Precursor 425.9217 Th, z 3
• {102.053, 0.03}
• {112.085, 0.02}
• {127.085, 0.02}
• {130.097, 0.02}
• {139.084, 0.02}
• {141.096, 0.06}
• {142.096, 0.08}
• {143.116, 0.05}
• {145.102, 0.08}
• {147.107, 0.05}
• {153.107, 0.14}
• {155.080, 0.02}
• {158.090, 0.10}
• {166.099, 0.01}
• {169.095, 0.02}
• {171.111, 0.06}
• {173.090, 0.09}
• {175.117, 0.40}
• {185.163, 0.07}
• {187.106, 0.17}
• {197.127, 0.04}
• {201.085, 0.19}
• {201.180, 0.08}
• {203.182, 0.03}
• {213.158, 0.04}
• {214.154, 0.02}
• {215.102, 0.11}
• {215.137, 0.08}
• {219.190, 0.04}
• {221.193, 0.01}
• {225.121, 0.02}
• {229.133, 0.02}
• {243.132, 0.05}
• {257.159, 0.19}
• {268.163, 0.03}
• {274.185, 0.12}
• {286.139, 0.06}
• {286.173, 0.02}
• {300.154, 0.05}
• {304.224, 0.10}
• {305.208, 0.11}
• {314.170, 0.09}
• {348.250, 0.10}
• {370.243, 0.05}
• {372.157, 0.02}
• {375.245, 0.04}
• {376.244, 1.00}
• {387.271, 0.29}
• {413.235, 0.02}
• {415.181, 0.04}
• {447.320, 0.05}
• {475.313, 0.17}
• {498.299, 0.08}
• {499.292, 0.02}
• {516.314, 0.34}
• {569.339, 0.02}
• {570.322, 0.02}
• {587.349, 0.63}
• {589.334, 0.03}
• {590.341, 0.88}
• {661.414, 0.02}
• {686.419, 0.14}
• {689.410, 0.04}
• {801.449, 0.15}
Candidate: (+304.21)-AVDVAEIVR, firm
Modified residues: an iTRAQ 8-plex tag on the N-terminus
Chemical formula: C49[13C]7H98N15[15N]O17
Error: -5.3 ppm
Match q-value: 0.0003
Organism: Thermococcus eurythermalis
Neutral mass: 1274.743 Da
Ion assignments: 376.244: b1, 590.341: b3, 587.349: y5, 175.117: y1, 516.314: y4, 387.271: y3, 201.085: int. AE, 257.159: y2-NH3, 475.313: b2, 187.106: int. VD-CO, 801.449: y7, 686.419: y6, 274.185: y2, 215.102: int. VD, 158.090: y1-NH3, 348.250: a1, 314.170: int. VDV, 173.090: int. AE-CO, 215.137: int. EI-CO, 498.299: y4-H2O, 185.163: int. IV-CO, 286.139: int. DVA, 171.111: int. VA, 447.320: a2, 300.154: int. VAE, 370.243: y3-NH3, 243.132: int. EI, 143.116: int. VA-CO, 689.410: b4, 213.158: int. IV, 415.181: int. DVAE, 102.053: Imm-E, 112.085: Imm-R-NH3, 413.235: int. VAEI, 570.322: y5-NH3, 499.292: y4-NH3, 569.339: y5-H2O, 225.121: int. EI-H2O, 661.414: a4

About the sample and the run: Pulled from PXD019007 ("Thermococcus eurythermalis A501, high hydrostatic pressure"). Sample origin: Thermococcus eurythermalis. The sample: strain: A501; material: cells; medium: Thermococcales rich medium; genome: CP008887-CP008888. The sample was digested using trypsin. Acquired on TripleTOF 5600.